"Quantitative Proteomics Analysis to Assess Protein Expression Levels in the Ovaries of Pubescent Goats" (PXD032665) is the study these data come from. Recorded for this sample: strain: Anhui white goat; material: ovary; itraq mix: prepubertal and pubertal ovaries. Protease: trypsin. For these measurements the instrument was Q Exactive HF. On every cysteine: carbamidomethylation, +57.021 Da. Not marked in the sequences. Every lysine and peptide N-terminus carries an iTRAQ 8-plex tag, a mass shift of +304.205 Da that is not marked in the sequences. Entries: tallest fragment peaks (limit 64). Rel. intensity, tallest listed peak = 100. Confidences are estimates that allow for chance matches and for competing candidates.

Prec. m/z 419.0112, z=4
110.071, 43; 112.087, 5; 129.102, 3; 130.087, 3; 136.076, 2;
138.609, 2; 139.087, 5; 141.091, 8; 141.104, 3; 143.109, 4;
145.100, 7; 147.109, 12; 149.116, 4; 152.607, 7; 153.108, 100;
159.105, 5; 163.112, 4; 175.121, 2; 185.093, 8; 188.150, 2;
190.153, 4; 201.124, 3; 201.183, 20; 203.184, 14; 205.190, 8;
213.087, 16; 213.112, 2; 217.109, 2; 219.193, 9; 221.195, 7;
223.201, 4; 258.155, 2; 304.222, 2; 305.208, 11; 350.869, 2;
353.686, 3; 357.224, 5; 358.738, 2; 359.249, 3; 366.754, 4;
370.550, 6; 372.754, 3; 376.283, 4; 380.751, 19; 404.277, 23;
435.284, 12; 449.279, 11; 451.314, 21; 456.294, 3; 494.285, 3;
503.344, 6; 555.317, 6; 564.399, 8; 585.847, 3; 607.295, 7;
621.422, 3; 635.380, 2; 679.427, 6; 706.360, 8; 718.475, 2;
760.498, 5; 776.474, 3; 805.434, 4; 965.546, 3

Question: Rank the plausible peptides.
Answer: VVTRHPDLK
Assignment confidence: 99%

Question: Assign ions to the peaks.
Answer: imm(H) 110.071, imm(R-NH3) 112.087, intact tag 305.208, y6+++ 357.224, b7+++ 370.550, a1+ 376.283, b4++ 380.751, b1+ 404.277, b5++ 449.279, y1+ 451.314, int(VTRH) 494.285, b2+ 503.344, b7++ 555.317, y2+ 564.399, y7++ 585.847, y8++ 635.380, y3+ 679.427, b4+ 760.498, y4+ 776.474

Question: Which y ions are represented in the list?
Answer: y1, y2, y3, y4, y6, y7 and y8.